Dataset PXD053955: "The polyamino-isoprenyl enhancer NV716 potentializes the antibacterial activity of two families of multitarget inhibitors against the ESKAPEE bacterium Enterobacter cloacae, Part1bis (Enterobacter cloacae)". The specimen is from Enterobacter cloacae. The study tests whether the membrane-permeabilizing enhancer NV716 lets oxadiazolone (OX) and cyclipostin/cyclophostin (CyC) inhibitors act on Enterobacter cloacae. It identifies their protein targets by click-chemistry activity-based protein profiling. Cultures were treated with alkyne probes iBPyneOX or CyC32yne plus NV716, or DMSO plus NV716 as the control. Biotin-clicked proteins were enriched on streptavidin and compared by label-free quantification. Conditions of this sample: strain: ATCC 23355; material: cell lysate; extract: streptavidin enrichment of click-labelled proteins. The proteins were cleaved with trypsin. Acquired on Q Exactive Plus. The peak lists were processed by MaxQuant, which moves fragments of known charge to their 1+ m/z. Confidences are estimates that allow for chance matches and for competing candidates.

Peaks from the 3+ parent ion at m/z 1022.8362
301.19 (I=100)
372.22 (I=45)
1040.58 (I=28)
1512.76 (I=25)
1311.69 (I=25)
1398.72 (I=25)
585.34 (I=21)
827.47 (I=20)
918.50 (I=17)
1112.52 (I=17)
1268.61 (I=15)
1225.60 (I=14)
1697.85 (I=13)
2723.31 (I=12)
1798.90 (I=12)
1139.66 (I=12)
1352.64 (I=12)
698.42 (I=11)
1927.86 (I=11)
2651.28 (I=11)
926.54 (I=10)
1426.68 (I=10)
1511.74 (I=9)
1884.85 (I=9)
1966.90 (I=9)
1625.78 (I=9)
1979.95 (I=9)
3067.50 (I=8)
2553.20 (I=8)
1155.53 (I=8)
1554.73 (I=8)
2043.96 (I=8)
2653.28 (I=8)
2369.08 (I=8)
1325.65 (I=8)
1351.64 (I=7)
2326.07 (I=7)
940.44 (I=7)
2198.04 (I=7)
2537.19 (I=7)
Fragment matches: y3 = 301.19, y4 = 372.22, y6 = 585.34, y7 = 698.42, y8 = 827.47, y9 = 926.54, b7 = 940.44, y10 = 1040.58, b9 = 1155.53, b10 = 1268.61, y13 = 1311.69, b11-H2O = 1351.64, b11-NH3 = 1352.64, y14 = 1398.72, b12 = 1426.68, y15 = 1512.76, b13 = 1554.73, y17 = 1697.85, y18 = 1798.90, b17 = 1927.86, b21 = 2369.08
Match: [+43.0058]-KNHKEEMSQLTGQNSGDVNVEINVAPGK, probability 50%; KNHK[+43.0058]EEMSQLTGQNSGDVNVEINVAPGK, probability 35%
Localization is not certain.
Protein match: Keratin, type I cytoskeletal 9 (KRT9, P35527); Position in protein: 290-317